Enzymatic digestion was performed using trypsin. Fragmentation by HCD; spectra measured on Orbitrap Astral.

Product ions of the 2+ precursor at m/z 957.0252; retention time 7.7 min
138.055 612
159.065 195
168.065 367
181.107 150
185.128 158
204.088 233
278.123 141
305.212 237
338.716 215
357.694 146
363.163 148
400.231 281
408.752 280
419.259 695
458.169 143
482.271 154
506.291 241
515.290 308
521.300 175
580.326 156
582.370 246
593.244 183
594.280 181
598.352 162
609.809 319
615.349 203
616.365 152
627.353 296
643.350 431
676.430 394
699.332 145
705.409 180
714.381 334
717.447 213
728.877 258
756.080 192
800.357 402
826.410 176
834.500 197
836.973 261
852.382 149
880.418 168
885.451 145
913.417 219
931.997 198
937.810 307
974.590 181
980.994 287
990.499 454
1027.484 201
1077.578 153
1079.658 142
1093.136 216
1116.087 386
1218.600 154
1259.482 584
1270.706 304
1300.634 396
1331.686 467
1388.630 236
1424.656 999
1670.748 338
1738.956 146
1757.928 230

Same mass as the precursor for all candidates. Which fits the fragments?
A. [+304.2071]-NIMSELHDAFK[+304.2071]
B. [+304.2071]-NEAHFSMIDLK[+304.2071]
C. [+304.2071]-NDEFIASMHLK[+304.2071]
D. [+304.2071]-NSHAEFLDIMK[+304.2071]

Candidate D. Totals of matched b and y ions: 1 for A, 2 for B, 1 for C and 10 for D.

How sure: very strong
Peak annotations: b1 = 419.259, b9 = 1331.686, b6 = 990.499, b3 = 643.350, b4 = 714.381, b8(2+) = 609.809, y8 = 1270.706, y8-NH3(2+) = 627.353, y2 = 582.370, b2 = 506.291, a3 = 615.349, b5-NH3 = 826.410, b8 = 1218.600